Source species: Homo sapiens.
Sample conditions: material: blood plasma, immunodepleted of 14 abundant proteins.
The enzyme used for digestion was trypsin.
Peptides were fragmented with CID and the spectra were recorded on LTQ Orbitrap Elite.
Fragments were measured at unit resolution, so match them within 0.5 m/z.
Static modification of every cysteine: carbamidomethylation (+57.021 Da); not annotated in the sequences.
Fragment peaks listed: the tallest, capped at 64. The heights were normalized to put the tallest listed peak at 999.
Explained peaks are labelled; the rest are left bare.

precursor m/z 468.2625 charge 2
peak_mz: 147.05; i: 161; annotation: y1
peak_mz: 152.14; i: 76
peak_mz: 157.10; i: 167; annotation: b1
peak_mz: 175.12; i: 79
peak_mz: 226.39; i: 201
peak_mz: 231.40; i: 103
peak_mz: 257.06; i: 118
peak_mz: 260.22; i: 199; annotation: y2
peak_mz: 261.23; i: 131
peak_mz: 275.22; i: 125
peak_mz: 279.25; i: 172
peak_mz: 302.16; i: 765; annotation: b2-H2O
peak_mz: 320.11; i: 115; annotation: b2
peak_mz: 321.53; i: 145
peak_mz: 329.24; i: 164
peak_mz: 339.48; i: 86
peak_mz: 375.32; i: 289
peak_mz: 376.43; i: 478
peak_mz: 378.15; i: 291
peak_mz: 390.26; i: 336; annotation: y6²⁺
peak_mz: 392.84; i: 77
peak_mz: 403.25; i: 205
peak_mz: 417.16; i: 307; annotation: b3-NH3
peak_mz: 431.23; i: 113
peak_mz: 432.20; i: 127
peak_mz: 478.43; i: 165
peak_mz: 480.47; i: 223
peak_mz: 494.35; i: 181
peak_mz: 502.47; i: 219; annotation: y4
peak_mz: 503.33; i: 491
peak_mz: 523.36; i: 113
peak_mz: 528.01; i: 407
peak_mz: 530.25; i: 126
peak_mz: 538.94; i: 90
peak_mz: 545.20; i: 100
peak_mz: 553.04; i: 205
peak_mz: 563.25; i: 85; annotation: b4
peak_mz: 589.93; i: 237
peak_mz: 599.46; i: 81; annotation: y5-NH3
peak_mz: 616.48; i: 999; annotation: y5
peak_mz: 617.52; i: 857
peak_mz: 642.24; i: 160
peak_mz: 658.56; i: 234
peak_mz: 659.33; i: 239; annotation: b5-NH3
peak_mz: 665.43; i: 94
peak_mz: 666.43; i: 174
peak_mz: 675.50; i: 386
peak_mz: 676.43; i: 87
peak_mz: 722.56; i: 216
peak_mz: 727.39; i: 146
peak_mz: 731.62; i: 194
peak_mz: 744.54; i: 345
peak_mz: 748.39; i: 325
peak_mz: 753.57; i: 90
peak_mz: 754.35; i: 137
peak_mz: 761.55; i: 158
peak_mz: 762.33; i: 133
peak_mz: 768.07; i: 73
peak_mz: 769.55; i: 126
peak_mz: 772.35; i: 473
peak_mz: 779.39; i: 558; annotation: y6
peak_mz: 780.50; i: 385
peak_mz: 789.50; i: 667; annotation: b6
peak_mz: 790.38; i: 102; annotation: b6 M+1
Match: [+27.9949]-KYNELLK
Estimated probability: 0.90
Modifications: formylation on the N-terminus
Elemental formula: C43H70N10O13
Precursor mass error: -2.1 ppm
Intensity explained: 33%
Backbone bonds with an ion: 6 of 6
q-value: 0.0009
From protein: Clusterin (CLU, P10909)
Location: 340-346
Organism: Homo sapiens